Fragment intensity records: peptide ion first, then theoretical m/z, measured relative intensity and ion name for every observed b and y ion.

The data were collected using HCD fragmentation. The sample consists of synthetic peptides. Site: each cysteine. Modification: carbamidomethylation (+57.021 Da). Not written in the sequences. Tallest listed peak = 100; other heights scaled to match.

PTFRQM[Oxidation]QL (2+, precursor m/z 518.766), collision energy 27
132.10(9) (y1)
199.11(33) (b2)
260.16(11) (y2)
389.19(25) (b6^2)
453.22(100) (b7^2)
470.24(7) (y7^2)
502.28(16) (b4)
630.34(11) (b5)
691.36(15) (y5)
777.37(38) (b6)
838.42(70) (y6)
905.43(13) (b7)
939.47(78) (y7)

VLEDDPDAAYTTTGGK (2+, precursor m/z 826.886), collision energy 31
147.11(1) (y1)
204.13(3) (y2)
213.16(57) (b2)
261.16(11) (y3)
342.20(8) (b3)
362.20(12) (y4)
457.23(6) (b4)
463.25(17) (y5)
541.26(19) (y11^2)
564.30(29) (y6)
572.26(11) (b5)
598.78(1) (y12^2)
727.36(34) (y7)
777.35(2) (y15^2)
798.40(26) (y8)
855.37(2) (b8)
869.44(23) (y9)
926.41(2) (b9)
984.46(12) (y10)
1081.52(100) (y11)
1196.54(17) (y12)
1311.57(23) (y13)
1440.61(19) (y14)

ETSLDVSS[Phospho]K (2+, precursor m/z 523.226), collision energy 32
147.11(20) (y1)
231.10(24) (b2)
308.12(3) (y5^2)
314.11(12) (y2)
318.13(5) (b3)
401.14(20) (y3)
500.21(26) (y4)
615.24(100) (y5)
728.32(24) (y6)
815.35(56) (y7)
916.40(6) (y8)

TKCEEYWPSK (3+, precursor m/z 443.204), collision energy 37
147.11(35) (y1)
166.10(7) (y3^2)
230.15(9) (b2)
234.14(66) (y2)
331.20(100) (y3)
390.18(9) (b3)
517.28(13) (y4)
519.22(5) (b4)
648.27(7) (b5)
680.34(4) (y5)
811.33(4) (b6)

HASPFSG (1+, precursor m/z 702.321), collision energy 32
163.07(3) (y2)
209.10(100) (b2)
296.14(79) (b3)
310.14(11) (y3)
393.19(2) (b4)
407.19(44) (y4)
494.22(39) (y5)
540.26(9) (b5)
627.29(5) (b6)

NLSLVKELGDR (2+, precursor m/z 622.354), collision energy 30
175.12(25) (y1)
290.15(11) (y2)
315.17(1) (b3)
347.17(67) (y3)
359.20(2) (y6^2)
408.73(1) (y7^2)
460.25(44) (y4)
465.27(7) (y8^2)
508.79(10) (y9^2)
565.33(46) (y10^2)
589.29(100) (y5)
655.41(15) (b6)
717.39(5) (y6)
784.46(10) (b7)
816.46(3) (y7)
897.54(12) (b8)
929.54(1) (y8)
954.56(3) (b9)
1069.59(3) (b10)

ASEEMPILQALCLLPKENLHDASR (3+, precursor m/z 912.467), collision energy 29
159.08(5) (b2)
175.12(3) (y1)
288.12(6) (b3)
333.19(8) (y3)
417.16(23) (b4)
448.22(2) (y4)
548.20(7) (b5)
583.80(7) (y10^2)
585.27(3) (y5)
640.34(2) (y11^2)
698.36(1) (y6)
776.90(5) (y13^2)
812.40(3) (y7)
833.44(5) (y14^2)
868.96(9) (y15^2)
932.99(11) (y16^2)
941.44(3) (y8)
989.53(17) (y17^2)
1046.07(6) (y18^2)
1069.54(1) (y9)
1094.60(100) (y19^2)
1160.12(13) (y20^2)
1166.59(38) (y10)
1224.64(6) (y21^2)
1279.68(8) (y11)
1289.16(2) (y22^2)
1392.76(3) (y12)
1552.79(6) (y13)
1665.87(2) (y14)
1666.85(2) (b15)
1736.91(1) (y15)

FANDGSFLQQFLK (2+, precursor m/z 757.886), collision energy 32
147.11(45) (y1)
219.11(100) (b2)
260.20(35) (y2)
333.16(26) (b3)
407.27(48) (y3)
448.18(21) (b4)
462.27(2) (y7^2)
505.20(3) (b5)
535.32(46) (y4)
592.24(3) (b6)
648.83(2) (y11^2)
663.38(60) (y5)
684.35(2) (y12^2)
739.30(2) (b7)
776.47(63) (y6)
852.39(2) (b8)
923.53(58) (y7)
980.45(1) (b9)
1010.57(35) (y8)
1067.59(73) (y9)
1108.51(2) (b10)
1182.62(39) (y10)
1296.66(40) (y11)
1367.70(11) (y12)

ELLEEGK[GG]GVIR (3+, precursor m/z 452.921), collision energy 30
175.12(20) (y1)
243.13(40) (b2)
288.20(32) (y2)
343.72(16) (y5^2)
356.22(2) (b3)
372.23(18) (y6^2)
387.27(10) (y3)
436.75(10) (y7^2)
444.29(100) (y4)
501.27(13) (y8^2)
557.81(21) (y9^2)
686.43(5) (y5)
743.45(19) (y6)
872.49(14) (y7)
1001.54(5) (y8)

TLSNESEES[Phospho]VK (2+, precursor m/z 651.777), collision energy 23
147.11(5) (y1)
215.14(51) (b2)
246.18(2) (y2)
302.17(6) (b3)
413.18(3) (y3)
416.21(2) (b4)
542.22(3) (y4)
544.71(15) (y9^2)
545.26(6) (b5)
601.25(5) (y10^2)
671.26(2) (y5)
758.30(18) (y6)
887.34(5) (y7)
890.37(2) (b8)
1001.38(14) (y8)
1088.41(100) (y9)

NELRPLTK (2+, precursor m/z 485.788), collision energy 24
147.11(63) (y1)
244.09(65) (b2)
248.16(39) (y2)
357.18(10) (b3)
361.24(1) (y3)
362.21(4) (b6^2)
364.24(68) (y6^2)
412.73(14) (b7^2)
428.77(30) (y7^2)
458.30(37) (y4)
513.28(42) (b4)
610.33(2) (b5)
614.40(33) (y5)
723.41(46) (b6)
727.48(100) (y6)
824.46(76) (b7)
856.53(10) (y7)

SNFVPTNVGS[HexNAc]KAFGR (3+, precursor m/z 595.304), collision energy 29
202.08(66) (b2)
349.15(76) (b3)
448.22(11) (b4)
450.25(3) (y4)
569.80(3) (y9^2)
620.32(2) (y10^2)
668.85(100) (y11^2)
718.38(22) (y12^2)
791.91(22) (y13^2)
925.47(4) (y7)
1336.69(2) (y11)

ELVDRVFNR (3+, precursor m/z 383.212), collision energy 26
175.12(2) (y1)
289.16(3) (y2)
346.20(16) (y5^2)
403.72(85) (y6^2)
436.23(9) (y3)
453.25(100) (y7^2)
509.79(7) (y8^2)
535.30(3) (y4)